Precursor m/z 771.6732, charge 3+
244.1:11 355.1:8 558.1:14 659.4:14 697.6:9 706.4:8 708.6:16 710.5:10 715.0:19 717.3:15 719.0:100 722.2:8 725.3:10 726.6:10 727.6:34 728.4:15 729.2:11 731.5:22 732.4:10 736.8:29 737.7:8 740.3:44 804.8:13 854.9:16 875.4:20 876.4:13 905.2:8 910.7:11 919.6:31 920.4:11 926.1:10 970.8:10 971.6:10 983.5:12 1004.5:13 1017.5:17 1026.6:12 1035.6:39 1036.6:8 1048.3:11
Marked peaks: 244.1 [y2] | 659.4 [y6] | 875.4 [y8] | 1004.5 [y9] | 717.3 [y13^2+] | 804.8 [y15^2+] | 854.9 [y16^2+] | 919.6 [y17^2+] | 983.5 [y18^2+] | 706.4 [b6] | 970.8 [b18^2+] | 1035.6 [b19^2+] | 355.1 [y3-H2O] | 722.2 [y20-H2O^3+] | 1026.6 [b19-H2O^2+] | 876.4 [y8 13C]
Interpretation: MSEKETSSGEDQESESKAEPK
Match confidence: 0.99
Runners-up: none
PTMs: none
Monoisotopic mass: 2311.9962 Da
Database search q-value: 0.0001
Protein: Rab effector MyRIP (Myrip, Q8K3I4)
Organism: Mus musculus

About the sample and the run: Organisms in this study: Mus musculus and Rattus norvegicus. The sample: material: brain membrane fraction; genotype: NRX3 knockout; treatment: affinity purification with anti-NRX3; method: Orbitrap Elite, CID top10. Digestion: trypsin. Fragmentation used: CID. Fragment masses are of low resolution, good to about 0.5 m/z.